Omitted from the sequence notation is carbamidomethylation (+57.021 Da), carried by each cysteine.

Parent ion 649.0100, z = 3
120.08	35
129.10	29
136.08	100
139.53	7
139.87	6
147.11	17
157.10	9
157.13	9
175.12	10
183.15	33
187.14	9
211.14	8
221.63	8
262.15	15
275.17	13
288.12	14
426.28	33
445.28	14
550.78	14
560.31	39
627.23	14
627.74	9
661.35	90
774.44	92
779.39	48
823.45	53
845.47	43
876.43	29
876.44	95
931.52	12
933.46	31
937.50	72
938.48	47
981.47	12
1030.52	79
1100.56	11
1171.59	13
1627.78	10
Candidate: (carb)-LLRPGNENYAITDAVQK
ID confidence: 0.70
Competing matches: anything else, probability 0.30
Annotation:
| m/z | ion |
|---|---|
| 129.10 | a1 |
| 136.08 | imm. Y |
| 147.11 | y1 |
| 157.10 | b1 |
| 275.17 | y2 |
| 426.28 | b3 |
| 445.28 | y4 |
| 550.78 | b9++ |
| 560.31 | y5 |
| 661.35 | y6 |
| 774.44 | y7 |
| 823.45 | b7 |
| 845.47 | y8 |
| 937.50 | b8 |
| 1100.56 | b9 |
| 1171.59 | b10 |

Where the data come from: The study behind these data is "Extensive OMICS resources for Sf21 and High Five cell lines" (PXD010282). The study's record names Spodoptera frugiperda and Trichoplusia ni. The sample: strain: High Five; material: cells; extract: tryptic peptides, high pH reversed-phase prefractionated; method: MaxQuant Andromeda peak list, HCD FTMS. The enzyme used for digestion was trypsin. Processing: isotope clusters collapsed and converted to charge 1; other peaks left as measured.